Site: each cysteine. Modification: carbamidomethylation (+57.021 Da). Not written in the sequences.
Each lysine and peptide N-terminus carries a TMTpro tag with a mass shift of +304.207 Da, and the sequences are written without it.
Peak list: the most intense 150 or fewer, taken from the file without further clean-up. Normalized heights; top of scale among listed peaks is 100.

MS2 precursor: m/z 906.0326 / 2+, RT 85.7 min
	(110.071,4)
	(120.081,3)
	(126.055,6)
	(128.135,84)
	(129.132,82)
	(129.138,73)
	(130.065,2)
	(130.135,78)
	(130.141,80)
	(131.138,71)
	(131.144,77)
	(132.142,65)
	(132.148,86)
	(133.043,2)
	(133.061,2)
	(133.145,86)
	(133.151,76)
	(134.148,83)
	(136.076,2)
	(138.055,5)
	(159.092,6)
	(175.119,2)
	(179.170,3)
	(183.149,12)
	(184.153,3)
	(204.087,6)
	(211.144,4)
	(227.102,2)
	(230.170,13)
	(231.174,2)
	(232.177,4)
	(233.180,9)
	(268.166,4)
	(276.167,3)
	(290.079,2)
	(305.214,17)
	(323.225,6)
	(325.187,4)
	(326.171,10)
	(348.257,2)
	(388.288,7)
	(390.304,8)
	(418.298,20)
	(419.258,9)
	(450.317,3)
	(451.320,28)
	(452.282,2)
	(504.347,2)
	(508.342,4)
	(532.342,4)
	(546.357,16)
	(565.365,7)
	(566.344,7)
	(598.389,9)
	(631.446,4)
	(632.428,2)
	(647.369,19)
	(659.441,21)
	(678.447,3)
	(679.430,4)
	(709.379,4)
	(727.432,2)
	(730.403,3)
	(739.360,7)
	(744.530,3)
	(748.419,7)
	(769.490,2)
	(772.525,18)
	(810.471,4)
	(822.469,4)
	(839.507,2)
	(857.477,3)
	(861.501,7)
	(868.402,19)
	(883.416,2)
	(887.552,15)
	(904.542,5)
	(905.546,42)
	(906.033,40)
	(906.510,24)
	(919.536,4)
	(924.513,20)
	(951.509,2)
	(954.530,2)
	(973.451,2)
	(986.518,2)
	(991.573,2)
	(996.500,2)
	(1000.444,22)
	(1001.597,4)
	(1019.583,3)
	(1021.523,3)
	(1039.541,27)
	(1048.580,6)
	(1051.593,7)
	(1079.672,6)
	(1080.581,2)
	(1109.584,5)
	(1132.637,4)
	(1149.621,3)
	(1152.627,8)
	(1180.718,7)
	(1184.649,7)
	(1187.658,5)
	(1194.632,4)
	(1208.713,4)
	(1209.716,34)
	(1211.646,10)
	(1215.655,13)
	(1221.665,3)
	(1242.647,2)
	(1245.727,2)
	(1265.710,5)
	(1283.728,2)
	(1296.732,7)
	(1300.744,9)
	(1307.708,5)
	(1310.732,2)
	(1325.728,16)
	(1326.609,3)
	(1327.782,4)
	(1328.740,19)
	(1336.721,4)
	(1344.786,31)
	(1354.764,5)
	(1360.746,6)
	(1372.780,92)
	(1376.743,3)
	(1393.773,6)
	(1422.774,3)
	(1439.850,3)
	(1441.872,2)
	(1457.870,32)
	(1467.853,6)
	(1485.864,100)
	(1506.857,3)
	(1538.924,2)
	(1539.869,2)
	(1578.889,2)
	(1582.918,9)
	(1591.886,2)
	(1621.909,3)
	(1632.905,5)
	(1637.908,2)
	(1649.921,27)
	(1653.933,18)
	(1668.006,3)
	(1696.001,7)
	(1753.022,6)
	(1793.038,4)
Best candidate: IQLIN[+0.9840]NMLDK
Match probability: 99%
Formula: C68[13C]14H141N15[15N]4O23S | Error: -0.7 ppm | Bond coverage: 9 of 9 | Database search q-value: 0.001 | Source protein: Phosphoglycerate kinase 1 (Pgk1, P16617)
Peaks accounted for:
128.135 tag reporter
129.132 tag reporter
129.138 tag reporter
130.135 tag reporter
130.141 tag reporter
131.138 tag reporter
131.144 tag reporter
132.142 tag reporter
132.148 tag reporter
133.145 tag reporter
133.151 tag reporter
134.148 tag reporter
305.214 whole tag
390.304 a1
418.298 b1
451.320 y1
546.357 b2
566.344 y2
631.446 a3
659.441 b3
679.430 y3
744.530 a4
772.525 b4
810.471 y4
887.552 b5
906.033 parent 2+
924.513 y5
1001.597 b6
1021.523 y6-H2O
1039.541 y6
1132.637 b7
1152.627 y7
1245.727 b8
1265.710 y8
1360.746 b9
1376.743 y9-NH3
1393.773 y9

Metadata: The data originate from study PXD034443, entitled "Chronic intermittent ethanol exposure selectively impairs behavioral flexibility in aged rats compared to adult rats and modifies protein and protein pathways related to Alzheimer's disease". Taxonomy: Rattus norvegicus. Recorded for this sample: material: hippocampus; time: aged (70 weeks old at start); tmt mix: ethanol gavage and water gavage rats; fraction: 10. Enzymatic digestion was performed using trypsin. Analysis was carried out on Q Exactive HF.